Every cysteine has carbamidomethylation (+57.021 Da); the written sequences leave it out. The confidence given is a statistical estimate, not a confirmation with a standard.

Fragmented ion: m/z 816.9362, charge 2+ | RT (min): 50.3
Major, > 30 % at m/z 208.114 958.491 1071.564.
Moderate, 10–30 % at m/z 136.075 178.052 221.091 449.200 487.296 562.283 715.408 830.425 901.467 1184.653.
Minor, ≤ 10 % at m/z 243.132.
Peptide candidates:
  YGVELIGADIDAIQR, 0.99
Mass error: +3.6 ppm
Explained intensity: 80%
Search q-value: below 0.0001
Observed mass: 1631.858 Da
Stretches of unproven order: Y1-G2, V3-E4, I10-D11, A12-R15
What each peak is:
487.296,y4+
715.408,y6+
830.425,y7+
901.467,y8+
958.491,y9+
1071.564,y10+
1184.653,y11+
221.091,b2+
449.200,b4+
562.283,b5+
243.132,internal EL
136.075,imm Y

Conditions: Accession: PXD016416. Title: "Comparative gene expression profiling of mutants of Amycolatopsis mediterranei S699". This sample is of Amycolatopsis mediterranei S699 origin. Sample details: material: cells. Digestion of the proteins employed trypsin. Which instrument? Q Exactive.